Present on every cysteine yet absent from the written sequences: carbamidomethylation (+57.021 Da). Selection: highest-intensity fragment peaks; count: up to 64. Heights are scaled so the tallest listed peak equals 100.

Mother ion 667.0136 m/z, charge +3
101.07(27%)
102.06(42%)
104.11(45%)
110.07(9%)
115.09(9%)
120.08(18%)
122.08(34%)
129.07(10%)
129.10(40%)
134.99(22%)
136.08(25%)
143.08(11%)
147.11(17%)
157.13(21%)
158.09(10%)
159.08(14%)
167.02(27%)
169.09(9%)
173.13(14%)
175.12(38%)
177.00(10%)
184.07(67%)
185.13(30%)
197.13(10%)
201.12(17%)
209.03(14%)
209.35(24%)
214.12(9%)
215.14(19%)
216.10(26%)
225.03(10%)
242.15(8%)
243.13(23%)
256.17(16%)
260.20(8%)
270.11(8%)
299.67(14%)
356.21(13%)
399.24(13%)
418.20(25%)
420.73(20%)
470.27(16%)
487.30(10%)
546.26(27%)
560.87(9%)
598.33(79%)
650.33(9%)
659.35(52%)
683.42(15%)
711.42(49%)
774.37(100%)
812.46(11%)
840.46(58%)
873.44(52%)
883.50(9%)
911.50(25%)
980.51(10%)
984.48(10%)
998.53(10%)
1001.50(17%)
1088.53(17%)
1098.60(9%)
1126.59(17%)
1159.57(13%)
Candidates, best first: {"RLEAQLEASQVDLQNER": 0.99}
Chemical formula: C82H139N27O31
Matched intensity: 61%
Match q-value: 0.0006
Order taken from the database: R1-E3, N15-E16
Fragment annotation:
175.12	y1
418.20	y3
546.26	y4
659.35	y5
774.37	y6
873.44	y7
1001.50	y8
1088.53	y9
1159.57	y10
399.24	b3
470.27	b4
598.33	b5
299.67	b5++
711.42	b6
356.21	b6++
840.46	b7
420.73	b7++
911.50	b8
998.53	b9
1126.59	b10
158.09	y1-NH3
984.48	y8-NH3
980.51	b9-H2O
683.42	a6
812.46	a7
883.50	a8
159.08	int(AS)
215.14	int(LE-CO)
216.10	int(SQ)
242.15	int(QL)
243.13	int(LE)
101.07	immonium Q
102.06	immonium E

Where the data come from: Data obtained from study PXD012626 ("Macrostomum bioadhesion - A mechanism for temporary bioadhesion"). Biological source: Macrostomum lignano. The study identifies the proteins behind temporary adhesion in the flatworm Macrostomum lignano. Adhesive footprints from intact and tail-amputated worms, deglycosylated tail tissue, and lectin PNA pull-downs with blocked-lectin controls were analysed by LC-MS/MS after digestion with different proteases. Sample conditions: strain: DV1. For digestion, trypsin was used. Instrument used: Q Exactive. Fragmentation used: HCD.